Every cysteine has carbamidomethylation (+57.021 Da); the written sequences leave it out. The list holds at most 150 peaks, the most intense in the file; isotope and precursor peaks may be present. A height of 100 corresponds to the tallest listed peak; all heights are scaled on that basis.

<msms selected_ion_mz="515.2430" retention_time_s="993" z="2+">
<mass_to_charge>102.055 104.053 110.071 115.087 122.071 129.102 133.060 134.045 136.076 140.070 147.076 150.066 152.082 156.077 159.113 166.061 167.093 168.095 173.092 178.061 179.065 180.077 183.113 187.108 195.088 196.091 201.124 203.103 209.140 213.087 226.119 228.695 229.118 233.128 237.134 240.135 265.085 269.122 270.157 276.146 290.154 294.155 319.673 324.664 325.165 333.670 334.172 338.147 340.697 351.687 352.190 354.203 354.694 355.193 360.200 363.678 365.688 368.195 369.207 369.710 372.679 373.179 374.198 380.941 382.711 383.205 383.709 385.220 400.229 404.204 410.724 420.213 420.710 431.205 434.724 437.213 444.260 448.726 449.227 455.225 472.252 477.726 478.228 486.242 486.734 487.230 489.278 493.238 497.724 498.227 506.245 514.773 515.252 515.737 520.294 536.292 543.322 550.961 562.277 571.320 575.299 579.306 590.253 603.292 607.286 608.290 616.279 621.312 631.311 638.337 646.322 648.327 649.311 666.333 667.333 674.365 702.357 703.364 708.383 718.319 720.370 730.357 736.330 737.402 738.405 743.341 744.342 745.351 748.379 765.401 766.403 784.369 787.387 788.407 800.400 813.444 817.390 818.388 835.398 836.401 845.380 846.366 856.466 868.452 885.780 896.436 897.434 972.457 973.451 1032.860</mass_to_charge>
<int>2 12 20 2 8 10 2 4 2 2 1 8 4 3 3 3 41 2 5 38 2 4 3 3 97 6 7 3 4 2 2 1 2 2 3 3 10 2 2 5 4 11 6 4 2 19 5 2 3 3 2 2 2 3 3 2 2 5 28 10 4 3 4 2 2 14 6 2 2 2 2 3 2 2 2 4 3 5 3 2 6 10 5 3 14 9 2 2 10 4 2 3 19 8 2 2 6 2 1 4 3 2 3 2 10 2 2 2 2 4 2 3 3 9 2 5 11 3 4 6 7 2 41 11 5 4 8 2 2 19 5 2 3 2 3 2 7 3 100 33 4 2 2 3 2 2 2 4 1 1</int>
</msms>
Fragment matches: 134.045 y1, 265.085 y2, 607.286 y5, 736.330 y6, 835.398 y7, 972.457 y8, 486.734 y8++, 195.088 b2, 294.155 b3, 579.306 b5, 290.154 b5++, 666.333 b6, 333.670 b6++, 765.401 b7, 383.205 b7++, 896.436 b8, 448.726 b8++, 718.319 y6-H2O, 817.390 y7-H2O, 477.726 y8-H2O++, 276.146 b3-H2O, 562.277 b5-NH3, 648.327 b6-H2O, 649.311 b6-NH3, 324.664 b6-H2O++, 748.379 b7-NH3, 374.198 b7-H2O++, 167.093 a2, 638.337 a6, 737.402 a7, 868.452 a8, 159.113 internal-SV-CO, 187.108 internal-SV, 201.124 internal-VE-CO, 209.140 internal-HV-CO, 229.118 internal-VE, 237.134 internal-HV, 385.220 internal-VER, 472.252 internal-VERS, 102.055 E immonium, 104.053 M immonium, 110.071 H immonium, 168.095 a2 isotope, 196.091 b2 isotope, 325.165 b6-H2O++ isotope, 334.172 b6++ isotope, 383.709 b7++ isotope, 449.227 b8++ isotope, 478.228 y8-H2O++ isotope, 487.230 y8++ isotope, 608.290 y5 isotope, 667.333 b6 isotope, 738.405 a7 isotope, 766.403 b7 isotope, 818.388 y7-H2O isotope, 836.401 y7 isotope, 897.434 b8 isotope
Best hit: GHVERSVMD - very high, 99%
Mods: none | Elemental formula: C41H68N14O15S | Calculated monoisotopic mass: 1028.4709 Da | Cleavages seen: 8 of 8 | Observed mass: 1028.471 Da | Order not fixed by the main ion series: none

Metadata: Conditions of this sample: run type: standard. The experiment used HCD for fragmentation. Source: synthetic peptides.